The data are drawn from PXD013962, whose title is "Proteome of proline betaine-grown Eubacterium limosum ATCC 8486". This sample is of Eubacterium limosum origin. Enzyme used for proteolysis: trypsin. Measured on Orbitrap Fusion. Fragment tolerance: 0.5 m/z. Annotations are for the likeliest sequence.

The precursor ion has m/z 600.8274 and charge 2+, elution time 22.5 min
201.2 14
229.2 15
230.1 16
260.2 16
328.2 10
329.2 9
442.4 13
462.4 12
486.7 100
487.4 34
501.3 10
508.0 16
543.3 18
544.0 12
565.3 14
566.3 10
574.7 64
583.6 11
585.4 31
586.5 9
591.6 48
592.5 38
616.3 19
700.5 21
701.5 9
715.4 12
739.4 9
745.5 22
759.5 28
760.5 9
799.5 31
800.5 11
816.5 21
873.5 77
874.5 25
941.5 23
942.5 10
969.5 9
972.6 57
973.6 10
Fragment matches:
mz,ion
260.2,y2+
501.3,b5+
508.0,y9++
543.3,y10++
585.4,y5+
586.5,y5+ M+1
591.6,p-H2O++
616.3,b6+
700.5,y6+
701.5,y6+ M+1
715.4,b7+
799.5,y7+
800.5,y7+ M+1
941.5,b9+
942.5,b9+ M+1
Best hit: DASKVDVPELK (99%)
Modified residues: none
Chemical formula: C52H89N13O19
Theoretical neutral mass: 1199.6398 Da
Cleavages seen: 7 of 10
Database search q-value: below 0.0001